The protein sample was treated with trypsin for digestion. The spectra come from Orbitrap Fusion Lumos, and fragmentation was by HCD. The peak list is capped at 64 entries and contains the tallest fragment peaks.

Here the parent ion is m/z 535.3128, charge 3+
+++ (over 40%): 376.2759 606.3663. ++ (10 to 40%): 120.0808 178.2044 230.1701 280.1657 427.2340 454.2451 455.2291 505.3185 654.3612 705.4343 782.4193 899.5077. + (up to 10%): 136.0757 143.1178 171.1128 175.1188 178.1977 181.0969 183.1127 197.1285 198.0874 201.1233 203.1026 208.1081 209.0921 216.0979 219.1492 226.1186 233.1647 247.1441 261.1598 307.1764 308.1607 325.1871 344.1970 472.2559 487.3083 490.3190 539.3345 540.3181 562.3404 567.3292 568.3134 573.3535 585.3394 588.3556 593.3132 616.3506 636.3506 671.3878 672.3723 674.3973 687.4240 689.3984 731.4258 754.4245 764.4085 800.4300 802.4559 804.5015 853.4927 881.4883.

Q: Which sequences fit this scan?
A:
1. QPVFISQVVTEK[TMT6plex], confident, 99%

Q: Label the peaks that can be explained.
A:
* 376.2759 = y1
* 505.3185 = y2
* 606.3663 = y3
* 705.4343 = y4
* 804.5015 = y5
* 226.1186 = b2
* 325.1871 = b3
* 472.2559 = b4
* 585.3394 = b5
* 672.3723 = b6
* 800.4300 = b7
* 487.3083 = y2-H2O
* 588.3556 = y3-H2O
* 687.4240 = y4-H2O
* 208.1081 = b2-H2O
* 209.0921 = b2-NH3
* 307.1764 = b3-H2O
* 308.1607 = b3-NH3
* 454.2451 = b4-H2O
* 455.2291 = b4-NH3
* 567.3292 = b5-H2O
* 568.3134 = b5-NH3
* 654.3612 = b6-H2O
* 782.4193 = b7-H2O
* 881.4883 = b8-H2O
* 183.1127 = internal-IS-H2O
* 197.1285 = internal-PV
* 198.0874 = internal-SQ-H2O
* 201.1233 = internal-IS
* 216.0979 = internal-SQ
* 219.1492 = internal-VF-CO
* 233.1647 = internal-FI-CO
* 247.1441 = internal-VF
* 261.1598 = internal-FI
* 344.1970 = internal-PVF
* 120.0808 = imm F
* 230.1701 = tag ion

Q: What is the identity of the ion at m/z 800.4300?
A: The identity of the m/z 800.4300 peak is b7: the first 7 residues (QPVFISQ), charge 1+.

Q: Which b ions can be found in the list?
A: b2, b3, b4, b5, b6 and b7.

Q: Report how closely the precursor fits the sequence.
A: m/z calculated: 535.3134. Resulting error: -1.1 ppm.

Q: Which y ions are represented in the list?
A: y1, y2, y3, y4 and y5.